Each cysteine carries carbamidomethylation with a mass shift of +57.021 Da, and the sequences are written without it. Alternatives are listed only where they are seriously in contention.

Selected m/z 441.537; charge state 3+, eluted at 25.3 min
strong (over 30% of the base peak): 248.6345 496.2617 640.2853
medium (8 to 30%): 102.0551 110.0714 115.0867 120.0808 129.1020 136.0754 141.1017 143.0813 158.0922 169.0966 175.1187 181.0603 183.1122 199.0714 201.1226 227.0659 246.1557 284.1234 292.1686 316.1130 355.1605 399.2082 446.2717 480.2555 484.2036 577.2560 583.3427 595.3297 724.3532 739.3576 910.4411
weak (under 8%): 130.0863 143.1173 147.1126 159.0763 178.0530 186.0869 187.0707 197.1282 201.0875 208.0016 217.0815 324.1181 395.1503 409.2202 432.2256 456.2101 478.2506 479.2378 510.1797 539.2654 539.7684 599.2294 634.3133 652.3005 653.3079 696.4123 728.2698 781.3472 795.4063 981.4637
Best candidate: EDPADAEVPSHR 99%
Calculated mass: 1321.5899 Da; Backbone bonds with an ion: 9 of 11; Taxon: Amycolatopsis mediterranei; Observed mass: 1321.589 Da; Order not fixed by the main ion series: E1-D2, S10-H11
Fragment ions: 102.0551 a1, 110.0714 Imm-H, 141.1017 internal PA-CO, 158.0922 y1-NH3, 159.0763 internal AD-CO, 169.0966 internal PA, 175.1187 y1, 187.0707 internal AD, 197.1282 internal VP, 201.0875 internal AE, 217.0815 a2, 227.0659 b2-H2O, 248.6345 y4(2+), 284.1234 internal DPA, 316.1130 internal DAE, 324.1181 b3-H2O, 355.1605 internal PADA, 395.1503 b4-H2O, 399.2082 y3, 478.2506 y4-H2O, 479.2378 y4-NH3, 484.2036 internal PADAE, 496.2617 y4, 510.1797 b5-H2O, 539.7684 y10(2+), 595.3297 y5, 599.2294 b6, 728.2698 b7, 795.4063 y7, 910.4411 y8, 981.4637 y9

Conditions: The sample analysed here came from Amycolatopsis mediterranei S699. Digest: trypsin. The spectra were recorded on Q Exactive.